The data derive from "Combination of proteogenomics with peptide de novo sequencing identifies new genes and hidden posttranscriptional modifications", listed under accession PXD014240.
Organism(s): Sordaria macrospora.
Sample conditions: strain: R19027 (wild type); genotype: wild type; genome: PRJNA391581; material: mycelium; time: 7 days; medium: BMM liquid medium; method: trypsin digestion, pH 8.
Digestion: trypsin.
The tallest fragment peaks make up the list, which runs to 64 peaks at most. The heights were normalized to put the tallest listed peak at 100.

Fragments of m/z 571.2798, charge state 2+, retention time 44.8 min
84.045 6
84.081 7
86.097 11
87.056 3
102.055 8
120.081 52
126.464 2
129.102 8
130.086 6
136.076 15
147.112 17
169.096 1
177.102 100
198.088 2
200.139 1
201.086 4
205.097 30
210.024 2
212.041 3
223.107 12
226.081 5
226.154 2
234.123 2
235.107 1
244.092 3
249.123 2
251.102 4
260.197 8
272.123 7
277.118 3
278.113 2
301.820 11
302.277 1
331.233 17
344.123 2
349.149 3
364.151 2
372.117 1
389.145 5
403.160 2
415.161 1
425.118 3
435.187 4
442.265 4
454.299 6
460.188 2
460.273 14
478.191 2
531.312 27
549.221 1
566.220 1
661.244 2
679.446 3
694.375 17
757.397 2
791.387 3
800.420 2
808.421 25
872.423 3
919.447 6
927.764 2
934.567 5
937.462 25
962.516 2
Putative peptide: GFENYAEALK [very high]
PTMs: none
Calculated mass: 1140.5451 Da
Mass error: -0.1 ppm
Intensity explained: 84%
Bond coverage: 8 of 9
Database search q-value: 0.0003
Protein: Transcription factor CBF/NF-Y/archaeal histone domain-containing protein (SMACR_04862, A0A8S8ZU11)
Organism: Sordaria macrospora
Observed mass: 1140.545 Da
Order not shown by the fragments: G1-F2
Assignments: y1 147.112; y2 260.197; y3 331.233; y4 460.273; y5 531.312; y6 694.375; y7 808.421; y8 937.462; b2 205.097; y1-H2O 129.102; y1-NH3 130.086; y4-H2O 442.265; y7-NH3 791.387; y8-H2O 919.447; a2 177.102; internal AE 201.086; internal EN-H2O 226.081; internal YA 235.107; internal EN 244.092; internal FE-CO 249.123; internal AEA 272.123; internal FE 277.118; internal NY 278.113; internal NYA 349.149; internal YAE 364.151; internal YAEA 435.187; internal ENYA 478.191; immonium E-H2O 84.045; immonium K-NH3 84.081; immonium L/I 86.097; immonium N 87.056; immonium E 102.055; immonium F 120.081; immonium Y 136.076